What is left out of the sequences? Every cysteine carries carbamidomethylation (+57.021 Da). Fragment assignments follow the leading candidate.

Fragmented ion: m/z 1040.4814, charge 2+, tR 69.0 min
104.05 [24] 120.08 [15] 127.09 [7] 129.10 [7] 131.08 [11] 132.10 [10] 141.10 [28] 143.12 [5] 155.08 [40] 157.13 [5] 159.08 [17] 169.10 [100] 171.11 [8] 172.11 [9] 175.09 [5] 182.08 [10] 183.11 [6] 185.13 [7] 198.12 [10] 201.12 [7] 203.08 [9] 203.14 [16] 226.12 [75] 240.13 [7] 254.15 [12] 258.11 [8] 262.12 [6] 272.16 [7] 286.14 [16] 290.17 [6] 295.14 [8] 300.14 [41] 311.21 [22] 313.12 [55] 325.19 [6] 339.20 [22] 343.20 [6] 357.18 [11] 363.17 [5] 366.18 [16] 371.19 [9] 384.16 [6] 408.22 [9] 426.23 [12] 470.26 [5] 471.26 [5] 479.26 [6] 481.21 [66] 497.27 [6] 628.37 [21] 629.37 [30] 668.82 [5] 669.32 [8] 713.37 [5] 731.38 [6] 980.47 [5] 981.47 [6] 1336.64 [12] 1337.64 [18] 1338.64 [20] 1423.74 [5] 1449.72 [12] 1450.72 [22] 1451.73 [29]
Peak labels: 182.08 y1 +Y, 313.12 y2 +M, 384.16 y3 +A, 481.21 y4 +P, 731.38 b6, 240.13 b2-H2O, 713.37 b6-H2O, 104.05 imm(M), 120.08 imm(F)
Candidates: {"EKMTQIMFETFNVPAMY": "80%"}
Precursor neutral mass: 2078.948 Da

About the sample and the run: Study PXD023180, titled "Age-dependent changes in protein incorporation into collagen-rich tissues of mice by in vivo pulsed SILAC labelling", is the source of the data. The sample was taken from Mus musculus. The sample: treatment: pulsed SILAC heavy lysine diet. Digestion enzyme: trypsin. Fragmentation technique: HCD.